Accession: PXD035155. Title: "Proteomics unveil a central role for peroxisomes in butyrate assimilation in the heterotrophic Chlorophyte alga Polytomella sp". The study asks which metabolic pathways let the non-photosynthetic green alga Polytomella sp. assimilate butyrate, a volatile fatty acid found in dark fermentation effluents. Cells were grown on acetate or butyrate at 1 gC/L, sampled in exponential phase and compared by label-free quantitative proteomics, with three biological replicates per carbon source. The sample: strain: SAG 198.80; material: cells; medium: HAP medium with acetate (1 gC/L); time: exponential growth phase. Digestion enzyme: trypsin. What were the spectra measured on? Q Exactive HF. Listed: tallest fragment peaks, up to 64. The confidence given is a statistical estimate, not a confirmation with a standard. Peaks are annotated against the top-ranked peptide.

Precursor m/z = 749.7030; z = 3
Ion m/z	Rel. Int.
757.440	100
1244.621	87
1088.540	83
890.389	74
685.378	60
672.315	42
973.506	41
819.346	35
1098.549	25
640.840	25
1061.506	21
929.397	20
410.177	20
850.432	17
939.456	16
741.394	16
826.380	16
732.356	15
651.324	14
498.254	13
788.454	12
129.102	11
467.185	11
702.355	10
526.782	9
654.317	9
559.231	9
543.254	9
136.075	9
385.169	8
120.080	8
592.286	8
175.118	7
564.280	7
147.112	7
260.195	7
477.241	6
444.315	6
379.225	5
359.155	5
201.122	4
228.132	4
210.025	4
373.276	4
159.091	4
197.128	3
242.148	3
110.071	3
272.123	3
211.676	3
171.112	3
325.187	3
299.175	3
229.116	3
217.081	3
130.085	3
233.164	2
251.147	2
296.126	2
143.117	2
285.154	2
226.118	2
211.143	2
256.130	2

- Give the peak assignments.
  y1 147.112
y2 260.195
y3 373.276
y4 444.315
y7 757.440
y7++ 379.225
y9 973.506
y10 1088.540
y12 1244.621
b3 359.155
b5 559.231
b6 672.315
b7 819.346
b7++ 410.177
b8 890.389
y1-H2O 129.102
y1-NH3 130.085
b6-H2O 654.317
b18-NH3++ 929.397
internal-IG-CO 143.117
internal-IG 171.112
internal-SE 217.081
internal-AIG 242.148
internal-GVD 272.123
internal-PSEA 385.169
internal-PSEAL 498.254

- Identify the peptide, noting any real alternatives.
  DDKEAIM[Oxidation]AIGVDSEPSEALLK
Posterior probability: 99%

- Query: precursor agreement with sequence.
  Referenced to the computed m/z of 749.7069, the error is -5.2 ppm.

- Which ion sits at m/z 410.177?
  m/z 410.177 corresponds to b7++, i.e. the first 7 residues (DDKEAIM), charge 2+.